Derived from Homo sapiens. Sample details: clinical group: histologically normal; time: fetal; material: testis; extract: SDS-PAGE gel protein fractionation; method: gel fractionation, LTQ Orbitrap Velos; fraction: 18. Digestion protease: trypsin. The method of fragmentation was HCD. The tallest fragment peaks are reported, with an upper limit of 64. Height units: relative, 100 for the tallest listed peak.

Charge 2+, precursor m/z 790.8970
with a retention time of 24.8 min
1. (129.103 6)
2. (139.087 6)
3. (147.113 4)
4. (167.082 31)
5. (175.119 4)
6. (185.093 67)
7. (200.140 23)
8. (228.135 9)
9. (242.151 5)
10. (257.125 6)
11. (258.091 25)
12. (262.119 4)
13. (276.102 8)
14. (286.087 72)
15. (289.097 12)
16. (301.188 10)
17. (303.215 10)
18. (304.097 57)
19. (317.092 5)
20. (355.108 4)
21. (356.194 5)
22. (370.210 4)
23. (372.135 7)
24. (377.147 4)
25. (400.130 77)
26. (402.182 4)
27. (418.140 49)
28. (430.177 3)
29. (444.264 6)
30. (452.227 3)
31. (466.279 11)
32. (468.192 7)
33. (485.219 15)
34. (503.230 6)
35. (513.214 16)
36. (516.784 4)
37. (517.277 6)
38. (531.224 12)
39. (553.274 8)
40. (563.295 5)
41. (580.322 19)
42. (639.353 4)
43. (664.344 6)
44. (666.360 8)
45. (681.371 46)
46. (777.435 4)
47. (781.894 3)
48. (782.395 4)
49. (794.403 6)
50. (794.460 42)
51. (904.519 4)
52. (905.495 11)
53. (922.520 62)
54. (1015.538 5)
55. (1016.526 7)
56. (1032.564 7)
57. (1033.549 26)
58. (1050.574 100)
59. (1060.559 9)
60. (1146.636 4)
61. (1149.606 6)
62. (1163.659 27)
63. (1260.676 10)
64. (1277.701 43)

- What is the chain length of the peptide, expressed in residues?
  The peptide is 12 residues long.

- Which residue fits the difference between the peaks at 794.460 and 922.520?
  The gap is 128.060, which matches glutamine (Q), residue mass 128.059.

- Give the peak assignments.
  y1 (147.113), y2 (303.215), y3 (466.279), y4 (580.322), y5 (681.371), y6 (794.460), y7 (922.520), y8 (1050.574), y9 (1163.659), y10 (1277.701), y10^2 (639.353), b2 (304.097), b3 (418.140), b4 (531.224), y1-H2O (129.103), y4-NH3 (563.295), y5-NH3 (664.344), y6-NH3 (777.435), y7-NH3 (905.495), y8-H2O (1032.564), y8-NH3 (1033.549), y8-H2O^2 (516.784), y8-NH3^2 (517.277), y9-NH3 (1146.636), y10-NH3 (1260.676), b2-H2O (286.087), b3-H2O (400.130), b4-H2O (513.214), a2 (276.102), a4 (503.230), precursor-H2O^2 (781.894), internal NI-CO (200.140), internal NI (228.135), internal IQ (242.151), internal QQ (257.125), internal NIQ (356.194), internal IQQ (370.210), precursor-H2O^2 13C (782.395)

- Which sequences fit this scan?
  {"[Carbamyl]-EMNIQQLTNYRK": "99%"}

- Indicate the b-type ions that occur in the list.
  b2, b3 and b4.